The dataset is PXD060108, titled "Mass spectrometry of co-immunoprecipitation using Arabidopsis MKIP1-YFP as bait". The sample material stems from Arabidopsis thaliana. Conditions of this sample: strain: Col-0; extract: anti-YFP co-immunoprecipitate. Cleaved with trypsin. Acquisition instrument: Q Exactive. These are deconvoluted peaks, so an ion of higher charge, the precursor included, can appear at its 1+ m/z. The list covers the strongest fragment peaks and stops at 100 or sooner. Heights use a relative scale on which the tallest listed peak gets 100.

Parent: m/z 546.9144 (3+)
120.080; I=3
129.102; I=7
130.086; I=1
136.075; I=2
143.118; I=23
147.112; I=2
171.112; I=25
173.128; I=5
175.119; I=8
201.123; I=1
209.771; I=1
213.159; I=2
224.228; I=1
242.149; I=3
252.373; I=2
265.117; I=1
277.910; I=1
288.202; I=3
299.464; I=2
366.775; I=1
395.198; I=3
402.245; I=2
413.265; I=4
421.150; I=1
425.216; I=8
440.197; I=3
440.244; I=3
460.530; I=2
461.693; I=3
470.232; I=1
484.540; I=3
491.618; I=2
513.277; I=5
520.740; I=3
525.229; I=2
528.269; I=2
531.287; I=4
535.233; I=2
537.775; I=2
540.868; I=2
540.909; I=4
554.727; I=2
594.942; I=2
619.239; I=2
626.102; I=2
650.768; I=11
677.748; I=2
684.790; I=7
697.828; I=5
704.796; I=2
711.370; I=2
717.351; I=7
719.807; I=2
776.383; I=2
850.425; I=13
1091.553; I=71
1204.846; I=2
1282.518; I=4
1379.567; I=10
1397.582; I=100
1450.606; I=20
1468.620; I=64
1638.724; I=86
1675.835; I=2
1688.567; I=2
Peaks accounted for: 175.12 y1, 288.20 y2, 402.25 y3, 531.29 y4, 717.35 y6, 650.77 y11(2+), 1397.58 y12, 1468.62 y13, 171.11 b2, 242.15 b3, 513.28 y4-18, 1282.52 y11-18, 1379.57 y12-18, 1450.61 y13-18, 143.12 a2, 540.91 precursor-18(3+), 1638.72 precursor, 173.13 SI-28 internal, 201.12 SI internal
Top candidate: GLAPSESIEGEENLR plus a calcium ion in place of two protons (+37.947 Da), site not determined [0.90]
Precursor neutral mass: 1637.721 Da